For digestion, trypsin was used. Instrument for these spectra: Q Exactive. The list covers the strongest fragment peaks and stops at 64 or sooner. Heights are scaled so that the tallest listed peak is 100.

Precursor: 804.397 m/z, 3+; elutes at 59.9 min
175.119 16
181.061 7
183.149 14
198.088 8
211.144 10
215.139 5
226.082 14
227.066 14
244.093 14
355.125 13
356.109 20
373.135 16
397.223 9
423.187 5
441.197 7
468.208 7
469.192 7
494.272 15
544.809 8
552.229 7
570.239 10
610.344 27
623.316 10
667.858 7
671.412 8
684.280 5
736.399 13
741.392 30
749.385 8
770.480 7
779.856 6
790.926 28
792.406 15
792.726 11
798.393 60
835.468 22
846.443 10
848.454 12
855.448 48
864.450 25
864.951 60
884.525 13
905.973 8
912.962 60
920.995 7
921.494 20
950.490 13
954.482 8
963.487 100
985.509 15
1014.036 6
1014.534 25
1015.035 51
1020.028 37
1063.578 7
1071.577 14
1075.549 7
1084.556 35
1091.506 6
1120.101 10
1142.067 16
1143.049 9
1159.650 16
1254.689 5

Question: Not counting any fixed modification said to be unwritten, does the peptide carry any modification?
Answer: No, none.

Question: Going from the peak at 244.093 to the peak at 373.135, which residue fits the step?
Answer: Difference 129.042, in line with glutamate (E) (residue mass 129.043).

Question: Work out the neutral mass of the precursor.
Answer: Multiplying (m/z − 1.00728) by 3 gives a neutral mass of 2410.169 Da.

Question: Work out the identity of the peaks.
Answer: 175.119 (y1 +R), 494.272 (y4 +TFA), 623.316 (y5 +E), 736.399 (y6 +L), 835.468 (y7 +V), 950.490 (y8 +D), 1063.578 (y9 +I), 610.344 (y10(2+) +R), 667.858 (y11(2+) +D), 741.392 (y12(2+) +F), 790.926 (y13(2+) +V), 855.448 (y14(2+) +E), 912.962 (y15(2+) +D), 963.487 (y16(2+) +T), 1020.028 (y17(2+) +L), 1084.556 (y18(2+) +E), 1142.067 (y19(2+) +D), 244.093 (b2 +QD), 373.135 (b3 +E), 846.443 (y14-18(2+)), 954.482 (y16-18(2+)), 1075.549 (y18-18(2+)), 226.082 (b2-18), 227.066 (b2-17), 355.125 (b3-18), 356.109 (b3-17), 468.208 (b4-18), 469.192 (b4-17), 570.239 (b5-17), 684.280 (b6-18), 779.856 (b13-18(2+)), 798.393 (prec-18(3+)), 215.139 (int LT)

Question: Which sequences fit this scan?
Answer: QDELTDEVFDRIDVLETFAR (secure)